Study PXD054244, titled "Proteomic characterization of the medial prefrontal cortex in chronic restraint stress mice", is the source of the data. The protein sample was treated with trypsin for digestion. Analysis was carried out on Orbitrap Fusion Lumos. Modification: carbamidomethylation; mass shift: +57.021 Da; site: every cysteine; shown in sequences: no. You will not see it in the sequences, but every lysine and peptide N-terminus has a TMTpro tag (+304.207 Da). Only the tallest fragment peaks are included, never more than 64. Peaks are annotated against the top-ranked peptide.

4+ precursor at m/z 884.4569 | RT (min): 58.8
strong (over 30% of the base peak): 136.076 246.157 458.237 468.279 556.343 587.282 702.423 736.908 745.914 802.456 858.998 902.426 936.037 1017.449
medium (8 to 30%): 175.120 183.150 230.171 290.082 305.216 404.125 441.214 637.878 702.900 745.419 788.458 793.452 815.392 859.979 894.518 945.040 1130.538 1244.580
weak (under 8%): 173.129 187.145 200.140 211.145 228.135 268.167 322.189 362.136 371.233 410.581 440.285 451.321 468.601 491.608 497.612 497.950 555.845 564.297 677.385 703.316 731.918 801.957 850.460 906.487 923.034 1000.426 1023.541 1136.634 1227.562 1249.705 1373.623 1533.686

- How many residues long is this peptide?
  The peptide has 25 residues.

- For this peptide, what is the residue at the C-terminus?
  Arginine [R].

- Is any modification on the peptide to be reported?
  No.

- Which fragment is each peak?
  175.120 = y1, 246.157 = y2, 458.237 = y4, 587.282 = y5, 815.392 = y7, 902.426 = y8, 1017.449 = y9, 1130.538 = y10, 1244.580 = y11, 1373.623 = y12, 468.279 = b1, 556.343 = b4++, 637.878 = b5++, 745.914 = b7++, 802.456 = b8++, 858.998 = b9++, 894.518 = b10++, 945.040 = b11++, 441.214 = y4-NH3, 1000.426 = y9-NH3, 1227.562 = y11-NH3, 736.908 = b7-H2O++, 793.452 = b8-H2O++, 936.037 = b11-H2O++, 440.285 = a1, 200.140 = internal-NL-CO, 228.135 = internal-NL, 290.082 = internal-CE, 404.125 = internal-CEN, 1023.541 = internal-PNKYES, 136.076 = Imm-Y, 305.216 = cleaved tag

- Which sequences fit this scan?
  YPNKYESIIATLCENLDSLDEPDAR
P(correct): 0.99

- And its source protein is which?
  AP-2 complex subunit beta (Ap2b1, Q9DBG3), residues 421 to 445.